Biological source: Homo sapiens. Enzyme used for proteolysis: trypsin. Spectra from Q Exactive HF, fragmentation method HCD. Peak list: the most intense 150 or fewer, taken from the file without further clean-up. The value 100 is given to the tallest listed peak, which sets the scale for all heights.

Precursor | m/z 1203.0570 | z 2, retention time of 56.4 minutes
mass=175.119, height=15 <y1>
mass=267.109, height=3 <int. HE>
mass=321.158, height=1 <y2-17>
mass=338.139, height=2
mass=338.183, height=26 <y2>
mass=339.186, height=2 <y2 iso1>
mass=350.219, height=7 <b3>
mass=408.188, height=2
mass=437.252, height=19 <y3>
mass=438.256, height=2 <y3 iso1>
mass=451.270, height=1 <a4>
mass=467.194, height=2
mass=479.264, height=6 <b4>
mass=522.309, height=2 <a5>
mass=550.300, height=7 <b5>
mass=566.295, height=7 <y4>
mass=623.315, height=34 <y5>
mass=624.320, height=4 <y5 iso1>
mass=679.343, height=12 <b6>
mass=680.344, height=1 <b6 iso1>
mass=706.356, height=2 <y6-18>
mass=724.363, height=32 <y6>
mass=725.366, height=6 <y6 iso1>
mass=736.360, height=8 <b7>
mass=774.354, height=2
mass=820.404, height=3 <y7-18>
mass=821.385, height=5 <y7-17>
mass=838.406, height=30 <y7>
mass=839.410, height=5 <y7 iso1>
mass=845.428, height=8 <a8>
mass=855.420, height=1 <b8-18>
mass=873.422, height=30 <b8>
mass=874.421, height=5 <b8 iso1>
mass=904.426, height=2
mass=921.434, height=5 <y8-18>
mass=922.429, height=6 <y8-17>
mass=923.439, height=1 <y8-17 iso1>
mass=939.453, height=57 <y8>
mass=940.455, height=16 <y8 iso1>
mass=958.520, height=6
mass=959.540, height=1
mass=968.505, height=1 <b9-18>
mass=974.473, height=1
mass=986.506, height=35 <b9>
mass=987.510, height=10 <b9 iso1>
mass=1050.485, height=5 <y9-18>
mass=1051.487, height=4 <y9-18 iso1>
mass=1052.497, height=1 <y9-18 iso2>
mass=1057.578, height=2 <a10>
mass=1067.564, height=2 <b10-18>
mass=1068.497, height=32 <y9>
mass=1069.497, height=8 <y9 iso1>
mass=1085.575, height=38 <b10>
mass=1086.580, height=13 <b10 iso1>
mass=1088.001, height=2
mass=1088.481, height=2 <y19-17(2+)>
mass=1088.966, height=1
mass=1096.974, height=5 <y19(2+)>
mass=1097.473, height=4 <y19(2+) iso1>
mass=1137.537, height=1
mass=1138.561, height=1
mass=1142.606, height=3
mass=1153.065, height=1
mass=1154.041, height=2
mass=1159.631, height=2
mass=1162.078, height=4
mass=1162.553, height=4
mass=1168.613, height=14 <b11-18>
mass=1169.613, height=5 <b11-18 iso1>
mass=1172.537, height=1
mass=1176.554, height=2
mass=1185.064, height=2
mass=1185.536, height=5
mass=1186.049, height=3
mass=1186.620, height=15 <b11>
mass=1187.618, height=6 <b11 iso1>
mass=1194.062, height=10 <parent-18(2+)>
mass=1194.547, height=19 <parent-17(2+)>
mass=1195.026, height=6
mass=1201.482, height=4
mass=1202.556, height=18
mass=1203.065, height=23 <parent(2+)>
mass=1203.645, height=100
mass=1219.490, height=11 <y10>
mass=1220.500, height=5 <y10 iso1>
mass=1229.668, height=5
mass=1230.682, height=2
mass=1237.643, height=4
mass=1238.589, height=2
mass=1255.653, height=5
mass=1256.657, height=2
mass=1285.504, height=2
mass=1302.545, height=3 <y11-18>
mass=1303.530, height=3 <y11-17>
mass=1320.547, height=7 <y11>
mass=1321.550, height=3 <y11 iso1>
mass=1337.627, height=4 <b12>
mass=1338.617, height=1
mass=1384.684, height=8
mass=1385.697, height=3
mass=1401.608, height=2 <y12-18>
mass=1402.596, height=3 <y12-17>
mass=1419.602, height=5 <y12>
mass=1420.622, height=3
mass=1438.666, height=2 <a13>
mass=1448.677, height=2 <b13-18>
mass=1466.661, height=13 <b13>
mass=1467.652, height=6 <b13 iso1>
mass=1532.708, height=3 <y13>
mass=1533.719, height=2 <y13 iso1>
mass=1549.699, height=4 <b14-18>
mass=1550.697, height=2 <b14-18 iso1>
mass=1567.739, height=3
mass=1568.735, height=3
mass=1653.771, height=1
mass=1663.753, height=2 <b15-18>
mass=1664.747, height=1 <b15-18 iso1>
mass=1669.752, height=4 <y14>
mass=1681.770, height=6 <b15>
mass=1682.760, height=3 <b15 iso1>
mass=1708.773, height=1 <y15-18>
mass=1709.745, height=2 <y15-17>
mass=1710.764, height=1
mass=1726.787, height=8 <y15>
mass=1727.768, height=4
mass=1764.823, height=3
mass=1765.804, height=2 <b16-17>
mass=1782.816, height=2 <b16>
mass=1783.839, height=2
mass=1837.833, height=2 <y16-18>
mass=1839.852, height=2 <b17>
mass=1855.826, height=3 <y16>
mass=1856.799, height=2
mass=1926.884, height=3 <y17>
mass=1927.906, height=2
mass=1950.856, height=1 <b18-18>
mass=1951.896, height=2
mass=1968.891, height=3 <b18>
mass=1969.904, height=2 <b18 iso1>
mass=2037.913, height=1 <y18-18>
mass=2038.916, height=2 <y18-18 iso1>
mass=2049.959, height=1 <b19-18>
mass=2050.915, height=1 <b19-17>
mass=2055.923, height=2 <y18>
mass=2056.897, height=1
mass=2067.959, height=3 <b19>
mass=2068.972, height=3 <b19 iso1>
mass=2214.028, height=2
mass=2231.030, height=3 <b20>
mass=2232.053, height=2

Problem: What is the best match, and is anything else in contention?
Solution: VLHEAEGHIVTC[+47.9847]ETNTGEVYR 90%

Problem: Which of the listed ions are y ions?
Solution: y1, y2, y3, y4, y5, y6, y7, y8, y9, y10, y11, y12, y13, y14, y15, y16, y17, y18 and y19.

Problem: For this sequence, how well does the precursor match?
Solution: The m/z calculates to 1203.0555, so the error is +1.2 ppm.

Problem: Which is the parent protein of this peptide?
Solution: Small nuclear ribonucleoprotein Sm D3 (SNRPD3, P62318), residues 9 to 29.

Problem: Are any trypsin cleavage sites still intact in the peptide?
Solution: None.